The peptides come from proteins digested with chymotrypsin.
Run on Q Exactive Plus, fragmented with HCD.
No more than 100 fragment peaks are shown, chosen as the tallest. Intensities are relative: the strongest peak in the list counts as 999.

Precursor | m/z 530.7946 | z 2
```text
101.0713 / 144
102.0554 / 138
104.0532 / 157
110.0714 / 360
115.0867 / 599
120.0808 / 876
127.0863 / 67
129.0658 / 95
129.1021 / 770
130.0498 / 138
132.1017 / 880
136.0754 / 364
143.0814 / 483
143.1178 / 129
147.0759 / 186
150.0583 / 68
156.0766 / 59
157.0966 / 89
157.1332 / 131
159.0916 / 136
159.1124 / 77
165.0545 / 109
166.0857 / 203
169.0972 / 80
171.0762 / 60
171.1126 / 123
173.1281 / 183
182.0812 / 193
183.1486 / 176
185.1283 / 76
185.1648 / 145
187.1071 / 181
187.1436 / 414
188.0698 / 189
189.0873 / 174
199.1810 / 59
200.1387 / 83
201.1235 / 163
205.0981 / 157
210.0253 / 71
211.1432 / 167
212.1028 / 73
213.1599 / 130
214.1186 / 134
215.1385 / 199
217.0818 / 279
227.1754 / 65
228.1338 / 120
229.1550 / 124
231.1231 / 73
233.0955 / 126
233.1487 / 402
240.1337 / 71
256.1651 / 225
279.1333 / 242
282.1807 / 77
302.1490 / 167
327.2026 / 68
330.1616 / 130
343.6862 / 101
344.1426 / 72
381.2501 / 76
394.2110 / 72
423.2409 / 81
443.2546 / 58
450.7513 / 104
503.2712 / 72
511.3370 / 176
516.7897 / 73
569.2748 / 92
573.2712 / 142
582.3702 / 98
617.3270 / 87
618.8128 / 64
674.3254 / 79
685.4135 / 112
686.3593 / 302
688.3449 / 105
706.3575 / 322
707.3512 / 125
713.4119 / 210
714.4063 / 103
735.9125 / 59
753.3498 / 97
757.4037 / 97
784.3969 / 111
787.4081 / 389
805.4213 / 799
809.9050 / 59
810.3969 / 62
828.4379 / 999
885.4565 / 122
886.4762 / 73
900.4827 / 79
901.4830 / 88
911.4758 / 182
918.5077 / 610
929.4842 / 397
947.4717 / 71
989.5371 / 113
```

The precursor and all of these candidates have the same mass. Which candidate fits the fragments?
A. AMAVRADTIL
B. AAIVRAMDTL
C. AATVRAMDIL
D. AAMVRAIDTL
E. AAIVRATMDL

AAIVRAMDTL, listed as B.

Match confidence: very strong, 99%
Fragment ions: 828.4379: b8, 132.1017: y1, 805.4213: y7, 918.5077: y8, 115.0867: a2, 143.0814: b2, 233.1487: y2, 929.4842: b9, 787.4081: y7-H2O, 706.3575: y6, 217.0818: internal DT, 256.1651: b3, 713.4119: b7, 215.1385: y2-H2O, 911.4758: b9-H2O, 511.3370: b5, 189.0873: internal DT-CO, 104.0532: imm(M), 185.1648: internal IV-CO, 157.1332: internal AI-CO, 213.1599: internal IV, 330.1616: y3-H2O, 989.5371: y9, 685.4135: a7, 688.3449: y6-H2O, 450.7513: y8-H2O^2, 582.3702: b6, 901.4830: y8-NH3, 185.1283: internal AI, 394.2110: y7-H2O^2